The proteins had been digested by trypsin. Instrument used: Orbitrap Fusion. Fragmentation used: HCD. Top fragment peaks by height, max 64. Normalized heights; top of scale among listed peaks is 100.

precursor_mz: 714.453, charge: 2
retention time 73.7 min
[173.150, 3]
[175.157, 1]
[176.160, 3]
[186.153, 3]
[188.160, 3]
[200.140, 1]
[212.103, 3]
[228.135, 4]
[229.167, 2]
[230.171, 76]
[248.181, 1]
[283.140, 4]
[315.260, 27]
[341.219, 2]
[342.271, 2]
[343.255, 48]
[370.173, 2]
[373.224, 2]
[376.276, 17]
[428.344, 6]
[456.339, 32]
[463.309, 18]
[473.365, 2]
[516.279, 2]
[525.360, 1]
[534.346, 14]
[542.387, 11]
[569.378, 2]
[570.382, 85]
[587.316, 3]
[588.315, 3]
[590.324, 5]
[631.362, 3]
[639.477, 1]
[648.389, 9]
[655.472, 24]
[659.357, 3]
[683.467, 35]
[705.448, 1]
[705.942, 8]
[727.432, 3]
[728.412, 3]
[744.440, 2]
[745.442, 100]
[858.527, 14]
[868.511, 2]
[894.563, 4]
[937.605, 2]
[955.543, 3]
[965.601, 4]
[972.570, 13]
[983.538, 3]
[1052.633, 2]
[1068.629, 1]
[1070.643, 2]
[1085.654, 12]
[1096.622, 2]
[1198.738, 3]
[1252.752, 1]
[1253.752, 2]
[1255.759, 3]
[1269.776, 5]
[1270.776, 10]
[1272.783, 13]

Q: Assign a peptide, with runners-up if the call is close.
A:
1) [+229.1629]-LLNLPNASK[+229.1629] | 99%

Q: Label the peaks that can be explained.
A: 376.276 (y1) | 463.309 (y2) | 534.346 (y3) | 648.389 (y4) | 745.442 (y5) | 373.224 (y5 2+) | 858.527 (y6) | 972.570 (y7) | 1085.654 (y8) | 343.255 (b1) | 456.339 (b2) | 570.382 (b3) | 683.467 (b4) | 894.563 (b6) | 965.601 (b7) | 1052.633 (b8) | 631.362 (y4-NH3) | 727.432 (y5-H2O) | 728.412 (y5-NH3) | 955.543 (y7-NH3) | 1068.629 (y8-NH3) | 315.260 (a1) | 428.344 (a2) | 542.387 (a3) | 655.472 (a4) | 937.605 (a7) | 705.448 (parent-H2O 2+) | 705.942 (parent-NH3 2+) | 200.140 (int. LN-CO) | 212.103 (int. PN) | 228.135 (int. LN) | 283.140 (int. PNA) | 341.219 (int. LNL) | 370.173 (int. PNAS) | 230.171 (tag ion)

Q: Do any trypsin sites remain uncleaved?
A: It has none.

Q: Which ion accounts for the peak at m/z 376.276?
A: You are looking at y1 at m/z 376.276, which corresponds to the last residue (K), charge 1+.

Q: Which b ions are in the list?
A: b1, b2, b3, b4, b6, b7 and b8.

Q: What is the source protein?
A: Oskyddad, isoform A (osy, Q86P18), residues 170 to 178.